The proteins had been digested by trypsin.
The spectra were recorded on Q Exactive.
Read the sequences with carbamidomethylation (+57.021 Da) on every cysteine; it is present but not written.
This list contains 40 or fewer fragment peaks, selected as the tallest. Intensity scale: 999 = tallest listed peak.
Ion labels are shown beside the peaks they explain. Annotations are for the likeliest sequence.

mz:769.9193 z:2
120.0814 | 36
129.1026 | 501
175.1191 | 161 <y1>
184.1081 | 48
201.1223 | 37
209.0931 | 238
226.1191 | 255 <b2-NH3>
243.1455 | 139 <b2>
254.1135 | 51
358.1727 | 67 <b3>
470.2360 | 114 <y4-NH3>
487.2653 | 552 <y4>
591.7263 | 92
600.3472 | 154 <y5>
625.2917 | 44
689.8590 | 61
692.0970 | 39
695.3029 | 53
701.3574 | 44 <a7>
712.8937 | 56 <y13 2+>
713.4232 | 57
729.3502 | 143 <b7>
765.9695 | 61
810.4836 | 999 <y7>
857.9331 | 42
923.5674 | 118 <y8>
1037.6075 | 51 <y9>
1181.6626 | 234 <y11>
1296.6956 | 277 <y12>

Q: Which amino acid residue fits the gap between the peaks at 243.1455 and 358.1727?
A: The gap equals 115.0272 and corresponds to aspartate (D), which has a residue mass of 115.0269.

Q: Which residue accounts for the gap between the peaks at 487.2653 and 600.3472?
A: Delta = 113.0819; match: leucine or isoleucine (L/I) (residue mass 113.0841).

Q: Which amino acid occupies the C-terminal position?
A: R, that is, arginine.

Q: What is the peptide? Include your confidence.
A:
1. NKDGSNLPILPSQR [firm]

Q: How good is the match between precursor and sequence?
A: The error is +1.8 ppm, given a calculated m/z of 769.9179.

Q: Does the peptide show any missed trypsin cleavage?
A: 1 missed, following K2.

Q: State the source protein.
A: Myoferlin (Myof, Q69ZN7), residues 1260 to 1273.

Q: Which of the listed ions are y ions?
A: y1, y4, y5, y7, y8, y9, y11, y12 and y13.